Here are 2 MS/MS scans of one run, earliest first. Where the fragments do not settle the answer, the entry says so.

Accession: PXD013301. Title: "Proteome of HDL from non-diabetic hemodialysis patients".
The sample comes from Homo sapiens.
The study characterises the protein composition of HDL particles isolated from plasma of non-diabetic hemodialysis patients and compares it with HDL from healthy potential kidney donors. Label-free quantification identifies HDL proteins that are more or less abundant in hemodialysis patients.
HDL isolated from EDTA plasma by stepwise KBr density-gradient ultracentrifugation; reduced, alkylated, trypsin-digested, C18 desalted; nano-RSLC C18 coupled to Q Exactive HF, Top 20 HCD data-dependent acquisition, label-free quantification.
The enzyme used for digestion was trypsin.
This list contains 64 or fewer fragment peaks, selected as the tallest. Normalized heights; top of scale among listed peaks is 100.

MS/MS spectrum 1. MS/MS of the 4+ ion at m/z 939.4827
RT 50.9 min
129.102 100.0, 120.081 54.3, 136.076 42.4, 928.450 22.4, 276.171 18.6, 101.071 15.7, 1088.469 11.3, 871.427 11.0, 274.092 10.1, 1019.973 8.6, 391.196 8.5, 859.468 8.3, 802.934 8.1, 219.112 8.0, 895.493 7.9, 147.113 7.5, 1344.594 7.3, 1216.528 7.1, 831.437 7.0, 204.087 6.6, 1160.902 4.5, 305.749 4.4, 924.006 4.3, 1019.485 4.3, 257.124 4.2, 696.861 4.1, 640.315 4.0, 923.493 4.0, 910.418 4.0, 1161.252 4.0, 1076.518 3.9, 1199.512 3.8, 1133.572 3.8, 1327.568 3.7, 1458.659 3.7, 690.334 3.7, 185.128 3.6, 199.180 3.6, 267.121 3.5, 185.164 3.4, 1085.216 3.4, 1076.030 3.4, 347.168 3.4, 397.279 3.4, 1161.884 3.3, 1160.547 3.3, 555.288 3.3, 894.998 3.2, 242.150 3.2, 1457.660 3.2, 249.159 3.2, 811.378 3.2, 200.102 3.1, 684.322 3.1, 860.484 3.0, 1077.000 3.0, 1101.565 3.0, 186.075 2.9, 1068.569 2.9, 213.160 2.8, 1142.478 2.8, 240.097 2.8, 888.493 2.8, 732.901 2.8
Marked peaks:
101.071: imm(Q)
120.081: imm(F)
129.102: y1-H2O
136.076: imm(Y)
147.113: y1
185.128: int AL
185.164: int LV-CO
200.102: int AQ
213.160: int LV
219.112: int AF
242.150: int LQ
257.124: int QQ
276.171: b2
347.168: int FAQ
391.196: b3
397.279: int ALVL
555.288: y4
640.315: b11²⁺
684.322: y5
690.334: b6
696.861: b12²⁺
802.934: b14²⁺
859.468: b15²⁺
894.998: b16²⁺
910.418: y14²⁺
928.450: y7
1019.485: y16²⁺
1076.030: y17²⁺
1088.469: y8
1199.512: y9-NH3
1216.528: y9
1327.568: y10-NH3
1344.594: y10
1457.660: y11
1458.659: y11 M+1
Proposed peptide: FKDLGEENFKALVLIAFAQYLQQC[+57.0215]PFEDH[+57.0215]VK
Match probability: 55%
Other possibilities: FKDLGEENFKALVLIAFAQYLQQC[+57.0215]PFED[+57.0215]HVK - 15%

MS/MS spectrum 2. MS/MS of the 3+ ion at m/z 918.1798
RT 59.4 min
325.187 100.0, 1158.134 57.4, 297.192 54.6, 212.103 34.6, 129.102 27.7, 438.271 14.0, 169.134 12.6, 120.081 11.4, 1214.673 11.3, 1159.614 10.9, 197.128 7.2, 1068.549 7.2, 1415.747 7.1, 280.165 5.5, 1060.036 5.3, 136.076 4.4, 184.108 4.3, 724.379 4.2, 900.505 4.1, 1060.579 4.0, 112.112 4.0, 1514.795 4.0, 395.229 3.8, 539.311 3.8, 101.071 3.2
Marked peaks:
101.071: imm(Q)
120.081: imm(F)
129.102: y1-H2O
136.076: imm(Y)
169.134: int PV-CO
184.108: a2
197.128: int PV
212.103: b2
297.192: a3
325.187: b3
438.271: b4
539.311: y4
1068.549: y9
1158.134: y20²⁺
1214.673: y21²⁺
1415.747: y12
1514.795: y13
Proposed peptide: [+26.0157]-QGLLPVLESFKVSFLSALEEYTKK
Match probability: 40%
Other possibilities: n/a